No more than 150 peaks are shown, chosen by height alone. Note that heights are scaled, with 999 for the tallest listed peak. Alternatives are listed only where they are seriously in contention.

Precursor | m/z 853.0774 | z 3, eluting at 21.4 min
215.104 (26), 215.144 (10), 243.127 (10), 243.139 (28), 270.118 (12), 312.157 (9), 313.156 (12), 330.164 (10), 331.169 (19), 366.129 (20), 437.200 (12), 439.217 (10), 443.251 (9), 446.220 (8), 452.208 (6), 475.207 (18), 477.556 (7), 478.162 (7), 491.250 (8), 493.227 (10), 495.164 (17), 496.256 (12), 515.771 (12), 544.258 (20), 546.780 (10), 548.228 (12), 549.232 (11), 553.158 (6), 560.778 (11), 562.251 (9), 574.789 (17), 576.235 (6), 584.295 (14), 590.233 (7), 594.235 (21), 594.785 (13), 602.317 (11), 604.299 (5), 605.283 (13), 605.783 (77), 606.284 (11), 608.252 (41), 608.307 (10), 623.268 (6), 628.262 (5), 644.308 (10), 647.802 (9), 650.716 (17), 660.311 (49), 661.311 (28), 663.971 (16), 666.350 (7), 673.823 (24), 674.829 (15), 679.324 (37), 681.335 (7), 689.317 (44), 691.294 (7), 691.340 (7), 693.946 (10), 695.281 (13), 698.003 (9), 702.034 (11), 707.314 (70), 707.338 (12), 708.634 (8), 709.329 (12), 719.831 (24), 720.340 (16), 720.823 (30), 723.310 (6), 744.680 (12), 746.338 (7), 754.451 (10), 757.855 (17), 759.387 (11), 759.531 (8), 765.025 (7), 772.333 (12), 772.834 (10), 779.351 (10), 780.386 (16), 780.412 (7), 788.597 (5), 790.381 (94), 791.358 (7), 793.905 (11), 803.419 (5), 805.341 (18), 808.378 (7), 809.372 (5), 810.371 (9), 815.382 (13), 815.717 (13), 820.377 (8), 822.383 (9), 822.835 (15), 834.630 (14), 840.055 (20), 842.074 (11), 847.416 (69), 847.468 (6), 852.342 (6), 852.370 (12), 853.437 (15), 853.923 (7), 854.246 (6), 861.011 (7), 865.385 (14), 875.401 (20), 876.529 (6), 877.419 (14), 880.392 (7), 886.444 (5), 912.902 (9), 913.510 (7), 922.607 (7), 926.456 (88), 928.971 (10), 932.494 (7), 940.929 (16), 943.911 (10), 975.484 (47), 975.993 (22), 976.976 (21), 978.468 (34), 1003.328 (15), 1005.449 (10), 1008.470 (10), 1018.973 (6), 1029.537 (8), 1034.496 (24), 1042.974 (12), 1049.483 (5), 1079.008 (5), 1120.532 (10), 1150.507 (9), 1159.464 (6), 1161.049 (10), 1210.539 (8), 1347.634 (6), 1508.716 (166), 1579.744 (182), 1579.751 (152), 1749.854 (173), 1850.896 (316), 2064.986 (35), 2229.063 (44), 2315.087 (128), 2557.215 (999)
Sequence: LESYDVTGIAPMNHPLPAMDVMR (confidence 0.90)
Modified residues: none
Elemental formula: C111H177N29O34S3
Monoisotopic mass: 2556.2175 Da
Explained intensity: 60%
Bond coverage: 10 of 22
Protein: Aspartyl/glutamyl-tRNA(Asn/Gln) amidotransferase subunit C (gatC, B2UMP5)
Protein's organism: Akkermansia muciniphila
Order not fixed by the main ion series: P11-R23
Ion assignments: 312.157 b3-H2O; 330.164 b3; 366.129 int SYD; 475.207 b4-H2O; 493.227 b4; 574.789 y10-H2O 2+; 590.233 b5-H2O; 608.252 b5; 679.324 a6; 689.317 b6-H2O; 707.314 b6; 746.338 y13-NH3 2+; 790.381 y14 2+; 808.378 b7; 815.382 y22 3+; 815.717 y22 3+ 13C; 847.416 parent-NH3 3+; 865.385 b8; 975.484 y18 2+; 975.993 y18 2+ 13C; 978.468 b9; 1508.716 y13; 1579.751 y14; 1749.854 y16; 1850.896 y17; 2064.986 y19; 2315.087 y21; 2557.215 parent

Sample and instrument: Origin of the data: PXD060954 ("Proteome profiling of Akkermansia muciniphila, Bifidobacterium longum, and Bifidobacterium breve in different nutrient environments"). The sample analysed here came from Akkermansia muciniphila ATCC BAA-835. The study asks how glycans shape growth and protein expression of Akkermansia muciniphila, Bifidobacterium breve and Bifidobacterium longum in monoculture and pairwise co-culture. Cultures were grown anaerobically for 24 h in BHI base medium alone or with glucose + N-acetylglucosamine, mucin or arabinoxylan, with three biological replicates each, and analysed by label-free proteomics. Experimental condition: strain: ATCC BAA-835; treatment: monoculture; medium: BHI base medium; material: cell pellet; time: 24 h. Proteins were cut into peptides with trypsin. These spectra were measured on timsTOF Pro.